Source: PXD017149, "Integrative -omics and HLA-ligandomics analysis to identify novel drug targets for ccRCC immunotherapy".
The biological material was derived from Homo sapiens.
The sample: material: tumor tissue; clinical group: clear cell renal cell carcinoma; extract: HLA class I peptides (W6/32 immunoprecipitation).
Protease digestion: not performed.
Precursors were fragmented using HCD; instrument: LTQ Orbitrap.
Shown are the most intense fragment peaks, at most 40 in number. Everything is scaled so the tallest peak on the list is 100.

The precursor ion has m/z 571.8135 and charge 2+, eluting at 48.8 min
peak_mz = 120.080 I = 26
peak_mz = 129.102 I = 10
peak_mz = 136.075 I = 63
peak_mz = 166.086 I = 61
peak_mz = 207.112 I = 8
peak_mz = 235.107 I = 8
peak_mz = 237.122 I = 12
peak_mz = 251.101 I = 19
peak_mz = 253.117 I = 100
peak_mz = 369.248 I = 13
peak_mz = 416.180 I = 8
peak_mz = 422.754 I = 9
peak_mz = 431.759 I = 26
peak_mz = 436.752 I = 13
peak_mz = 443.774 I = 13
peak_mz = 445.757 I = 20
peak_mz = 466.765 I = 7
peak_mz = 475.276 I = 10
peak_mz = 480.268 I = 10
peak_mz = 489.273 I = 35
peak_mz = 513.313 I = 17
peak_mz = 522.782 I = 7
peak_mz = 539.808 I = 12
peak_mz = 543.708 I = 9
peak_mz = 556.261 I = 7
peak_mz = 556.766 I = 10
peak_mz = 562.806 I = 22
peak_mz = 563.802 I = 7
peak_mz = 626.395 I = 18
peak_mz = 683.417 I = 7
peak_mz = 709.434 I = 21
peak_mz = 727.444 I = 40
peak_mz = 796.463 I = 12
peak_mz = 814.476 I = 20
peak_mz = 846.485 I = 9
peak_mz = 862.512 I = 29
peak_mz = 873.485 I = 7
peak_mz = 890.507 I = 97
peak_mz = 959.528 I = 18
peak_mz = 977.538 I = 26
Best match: KRLDLTYSF
How sure: 0.99
Also possible: none in contention
Modified residues: none; Molecular formula: C53H83N13O15; Precursor error: -0.6 ppm; Matched intensity: 76%; Bonds covered: 5 of 8; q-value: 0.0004; Organism: Homo sapiens
Annotation: y2 (253.12) | b7 (890.51) | imm Y (136.08) | y1 (166.09) | b6 (727.44) | b8++ (489.27) | a7 (862.51) | imm F (120.08) | b8 (977.54) | p-H2O++ (562.81) | b6-H2O (709.43) | b7++ (445.76) | int YS (251.10) | b8-H2O (959.53) | b5 (626.40) | b4 (513.31) | b7-H2O++ (436.75) | b8-H2O++ (480.27) | y2-H2O (235.11) | y3 (416.18) | b7-NH3 (873.49)